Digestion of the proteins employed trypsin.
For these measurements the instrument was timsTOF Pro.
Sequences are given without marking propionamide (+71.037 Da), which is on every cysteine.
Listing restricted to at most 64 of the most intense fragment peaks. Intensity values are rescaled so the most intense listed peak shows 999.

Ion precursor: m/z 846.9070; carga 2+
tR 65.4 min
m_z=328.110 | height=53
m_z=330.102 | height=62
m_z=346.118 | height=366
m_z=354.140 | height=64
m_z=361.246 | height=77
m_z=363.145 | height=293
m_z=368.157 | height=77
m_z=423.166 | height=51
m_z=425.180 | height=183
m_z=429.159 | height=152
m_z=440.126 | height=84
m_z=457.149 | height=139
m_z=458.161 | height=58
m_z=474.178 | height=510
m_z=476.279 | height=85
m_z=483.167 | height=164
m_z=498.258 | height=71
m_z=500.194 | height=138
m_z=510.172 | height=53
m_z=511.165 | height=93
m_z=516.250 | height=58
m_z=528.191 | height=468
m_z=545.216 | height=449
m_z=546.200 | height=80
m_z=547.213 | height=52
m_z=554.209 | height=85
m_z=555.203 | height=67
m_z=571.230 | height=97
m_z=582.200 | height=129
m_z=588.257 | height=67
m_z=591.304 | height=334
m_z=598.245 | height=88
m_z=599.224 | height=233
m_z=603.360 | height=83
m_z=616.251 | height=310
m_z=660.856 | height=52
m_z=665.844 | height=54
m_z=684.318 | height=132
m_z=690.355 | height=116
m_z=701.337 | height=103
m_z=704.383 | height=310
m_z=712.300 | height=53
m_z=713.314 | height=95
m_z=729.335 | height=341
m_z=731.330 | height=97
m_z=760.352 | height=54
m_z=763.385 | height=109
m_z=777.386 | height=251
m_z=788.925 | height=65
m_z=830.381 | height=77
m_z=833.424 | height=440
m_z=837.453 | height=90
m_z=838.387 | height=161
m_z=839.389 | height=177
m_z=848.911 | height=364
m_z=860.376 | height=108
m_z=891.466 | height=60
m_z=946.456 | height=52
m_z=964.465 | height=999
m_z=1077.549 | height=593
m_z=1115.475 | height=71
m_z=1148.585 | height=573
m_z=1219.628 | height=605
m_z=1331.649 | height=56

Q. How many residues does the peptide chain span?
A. 15 residues.

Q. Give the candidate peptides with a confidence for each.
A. CGNQAAIMELDDTLK
Confidence in the match: 0.99
Other candidates: none in contention

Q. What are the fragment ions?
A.
| m/z | ion |
|---|---|
| 328.110 | b3-H2O |
| 346.118 | b3 |
| 361.246 | y3 |
| 457.149 | b4-NH3 |
| 474.178 | b4 |
| 528.191 | b5-NH3 |
| 545.216 | b5 |
| 588.257 | a6 |
| 591.304 | y5 |
| 598.245 | b6-H2O |
| 599.224 | b6-NH3 |
| 616.251 | b6 |
| 701.337 | a7 |
| 704.383 | y6 |
| 729.335 | b7 |
| 833.424 | y7 |
| 838.387 | precursor-NH3²⁺ |
| 860.376 | b8 |
| 946.456 | y8-H2O |
| 964.465 | y8 |
| 1077.549 | y9 |
| 1148.585 | y10 |
| 1219.628 | y11 |

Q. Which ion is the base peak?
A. That peak, m/z 964.465, is y8: the last 8 residues (MELDDTLK), charge 1+.

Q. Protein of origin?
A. Serine/threonine-protein phosphatase 2A catalytic subunit alpha isoform (PPP2CA, P67775), residues 269 to 283; it is shared, with other genes numbering 1.